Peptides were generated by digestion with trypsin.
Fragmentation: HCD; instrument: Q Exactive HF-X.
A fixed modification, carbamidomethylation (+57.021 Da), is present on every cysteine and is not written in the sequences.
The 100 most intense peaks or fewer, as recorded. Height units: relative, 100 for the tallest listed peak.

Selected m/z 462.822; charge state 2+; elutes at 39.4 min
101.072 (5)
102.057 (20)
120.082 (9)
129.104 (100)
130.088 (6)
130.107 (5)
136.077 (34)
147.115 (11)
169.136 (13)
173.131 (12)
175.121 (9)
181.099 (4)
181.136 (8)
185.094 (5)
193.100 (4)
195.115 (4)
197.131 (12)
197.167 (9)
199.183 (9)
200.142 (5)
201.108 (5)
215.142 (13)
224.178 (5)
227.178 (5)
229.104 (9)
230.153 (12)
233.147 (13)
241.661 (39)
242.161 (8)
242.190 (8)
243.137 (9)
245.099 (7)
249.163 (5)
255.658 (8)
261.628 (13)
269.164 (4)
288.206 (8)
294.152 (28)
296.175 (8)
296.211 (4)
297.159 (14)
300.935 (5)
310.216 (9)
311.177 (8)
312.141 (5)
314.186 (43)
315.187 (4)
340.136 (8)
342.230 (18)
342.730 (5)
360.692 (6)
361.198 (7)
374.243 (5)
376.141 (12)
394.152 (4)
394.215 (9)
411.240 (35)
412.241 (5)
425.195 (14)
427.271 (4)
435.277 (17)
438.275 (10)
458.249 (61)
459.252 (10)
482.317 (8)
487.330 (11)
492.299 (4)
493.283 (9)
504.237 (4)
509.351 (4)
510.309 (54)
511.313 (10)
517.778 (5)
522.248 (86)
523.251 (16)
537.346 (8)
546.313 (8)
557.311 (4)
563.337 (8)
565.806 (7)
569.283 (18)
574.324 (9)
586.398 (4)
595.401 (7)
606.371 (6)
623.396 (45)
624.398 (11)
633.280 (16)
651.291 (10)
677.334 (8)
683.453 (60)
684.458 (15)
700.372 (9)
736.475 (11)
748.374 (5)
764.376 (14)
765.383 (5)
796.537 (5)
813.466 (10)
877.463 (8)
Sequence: KLPVLQVK, 0.90
Explained intensity: 20%; Cleavages seen: 6 of 7; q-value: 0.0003; Protein: Alpha/beta hydrolase (CKN69_13000, A0A7Z8G3C8); Position in protein: 129-136; Species: Carnobacterium divergens; Precursor neutral mass: 923.629 Da; Stretches of unproven order: Q6-V7
Peak annotations:
| m/z | ion |
|---|---|
| 147.12 | y1 |
| 374.24 | y3 |
| 487.33 | y4 |
| 586.40 | y5 |
| 683.45 | y6 |
| 342.23 | y6++ |
| 796.54 | y7 |
| 242.19 | b2 |
| 129.10 | y1-H2O |
| 130.09 | y1-NH3 |
| 224.18 | b2-H2O |
| 101.07 | imm(Q) |
| 130.11 | y1-H2O isotope |
| 342.73 | y6++ isotope |
| 684.46 | y6 isotope |
Another precursor seems to contribute: KANPVILEPMM(+15.99)K (3+), giving b2 200.14, y2 294.15, b3 314.19, b4 411.24, y3 425.20, b5 510.31, y4 522.25, b6 623.40, y5 651.29, y6 764.38, y7 877.46